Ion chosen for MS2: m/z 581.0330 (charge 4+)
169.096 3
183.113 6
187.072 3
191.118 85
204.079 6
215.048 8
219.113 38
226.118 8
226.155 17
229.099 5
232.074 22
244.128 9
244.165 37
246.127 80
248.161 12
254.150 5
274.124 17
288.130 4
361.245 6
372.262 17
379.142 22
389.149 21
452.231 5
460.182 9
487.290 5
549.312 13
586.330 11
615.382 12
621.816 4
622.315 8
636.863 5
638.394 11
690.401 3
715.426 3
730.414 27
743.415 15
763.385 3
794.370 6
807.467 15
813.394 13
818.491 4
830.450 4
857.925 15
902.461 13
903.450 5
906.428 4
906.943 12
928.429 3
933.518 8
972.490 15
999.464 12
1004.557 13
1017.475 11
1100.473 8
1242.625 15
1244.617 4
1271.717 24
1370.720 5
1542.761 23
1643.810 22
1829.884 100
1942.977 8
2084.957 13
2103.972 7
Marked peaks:
244.17  y(2)
372.26  y(3)
487.29  y(4)
615.38  y(5)
730.41  y(6)
902.46  y(8)
1017.48  y(9)
1242.63  y(11)
621.82  y(11) 2+
1370.72  y(12)
1542.76  y(14)
1643.81  y(15)
857.93  y(16) 2+
1829.88  y(17)
1942.98  y(18)
219.11  b(2)
379.14  b(3)
226.16  y(2)-H2O
999.46  y(9)-H2O
763.39  y(14)-NH3 2+
813.39  y(15)-H2O 2+
906.43  y(17)-H2O 2+
906.94  y(17)-NH3 2+
2084.96  y(19)-H2O
191.12  a(2)
187.07  internal DA
204.08  internal AC[Carbamidomethyl]-CO
232.07  internal AC[Carbamidomethyl]
244.13  internal DK
246.13  internal C[Carbamidomethyl]L-CO
274.12  internal C[Carbamidomethyl]L
389.15  internal C[Carbamidomethyl]LD
460.18  internal AC[Carbamidomethyl]LD
First choice: FAC[Carbamidomethyl]LDATGDKPKDGDDKDKPK
Certainty: almost certain
Chemical formula: C98H157N27O36S
Monoisotopic mass: 2320.1005 Da
Share of listed intensity explained: 74%
Bonds covered: 15 of 20
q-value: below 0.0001
Protein: Autophagy-related protein 27 (SMACR_07783, A0A8S8ZI10)
Species: Sordaria macrospora
Neutral mass: 2320.103 Da

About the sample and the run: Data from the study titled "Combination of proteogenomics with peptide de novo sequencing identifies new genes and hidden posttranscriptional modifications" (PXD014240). The biological material was derived from Sordaria macrospora. Conditions of this sample: strain: R19027 (wild type); genotype: wild type; genome: PRJNA391581; material: mycelium; time: 7 days; medium: BMM liquid medium; method: trypsin digestion, pH 8. Proteolysis: trypsin.